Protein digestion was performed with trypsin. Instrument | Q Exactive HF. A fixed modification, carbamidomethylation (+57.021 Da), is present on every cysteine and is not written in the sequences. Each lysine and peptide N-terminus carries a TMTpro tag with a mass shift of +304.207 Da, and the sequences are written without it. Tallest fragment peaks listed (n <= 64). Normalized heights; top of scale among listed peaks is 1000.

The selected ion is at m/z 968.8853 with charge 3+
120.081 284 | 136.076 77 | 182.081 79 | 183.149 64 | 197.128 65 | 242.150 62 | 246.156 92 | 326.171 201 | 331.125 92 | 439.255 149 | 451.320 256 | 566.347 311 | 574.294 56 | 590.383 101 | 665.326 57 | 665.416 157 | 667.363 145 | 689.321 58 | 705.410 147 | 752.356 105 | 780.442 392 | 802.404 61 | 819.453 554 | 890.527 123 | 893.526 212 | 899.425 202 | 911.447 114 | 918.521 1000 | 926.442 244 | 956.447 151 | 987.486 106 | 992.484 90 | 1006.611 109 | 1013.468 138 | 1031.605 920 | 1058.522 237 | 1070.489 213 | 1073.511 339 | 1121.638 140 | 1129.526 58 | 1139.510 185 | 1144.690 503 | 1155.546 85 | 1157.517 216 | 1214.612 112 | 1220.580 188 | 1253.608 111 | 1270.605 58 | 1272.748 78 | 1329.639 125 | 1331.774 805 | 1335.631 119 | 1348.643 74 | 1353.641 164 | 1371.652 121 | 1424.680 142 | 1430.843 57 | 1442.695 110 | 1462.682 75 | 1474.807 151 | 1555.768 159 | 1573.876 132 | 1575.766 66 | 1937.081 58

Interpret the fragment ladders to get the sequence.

The precursor sits at m/z 968.8853 with charge 3+, so the neutral mass is 2903.634 Da.

y ladder, read from the C-terminal end, beginning with water plus a proton (19.018):
y1 451.320: +432.302 = K(+304.21)
y2 566.347: +115.027 = D
y3 665.416: +99.069 = V
y4 780.442: +115.026 = D
y5 893.526: +113.084 = L/I
y6 1006.611: +113.085 = L/I
y7 1121.638: +115.027 = D
y9 1331.774: +210.136 = possibly L/I + P (order not shown)
y10 1430.843: +99.069 = V
How far from the last y ion to MH+? 1473.80 = an unread stretch

Reading from the N-terminal end, the b series starts at a proton (1.007):
b 590.383: +589.376 = an unread stretch
b 705.410: +115.027 = D
b 819.453: +114.043 = N
b 918.521: +99.068 = V
b 1031.605: +113.084 = L/I
b 1144.690: +113.085 = L/I
b 1272.748: +128.058 = Q
b 1474.807: +202.059 = possibly A + M, or D + S (order not shown)
b 1573.876: +99.069 = V

Together the steps give <gap 589.376>DNVLLQ<gap 202.059>V<gap 210.136>DLLDVDK, with each open stretch written as its mass. L stands for leucine or isoleucine, which have the same mass.

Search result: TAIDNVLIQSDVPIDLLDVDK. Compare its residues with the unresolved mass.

- [TMTpro]-TAI: calculated 589.376, observed 589.376
- SD: calculated 202.059, observed 202.059
- PI: calculated 210.137, observed 210.136
Total: 2903.635 Da calculated, 2903.634 Da from the precursor.

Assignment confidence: very high
Peaks accounted for: 197.13 -> internal VP, 242.15 -> internal IQ, 326.17 -> internal PID, 331.13 -> internal QSD, 439.26 -> internal PIDL, 451.32 -> y1, 566.35 -> y2, 590.38 -> b3, 665.42 -> y3, 667.36 -> internal PIDLLD, 705.41 -> b4, 780.44 -> y4, 819.45 -> b5, 890.53 -> a6, 893.53 -> y5, 918.52 -> b6, 1006.61 -> y6, 1031.61 -> b7, 1121.64 -> y7, 1144.69 -> b8, 1272.75 -> b9, 1331.77 -> y9, 1430.84 -> y10, 1474.81 -> b11, 1573.88 -> b12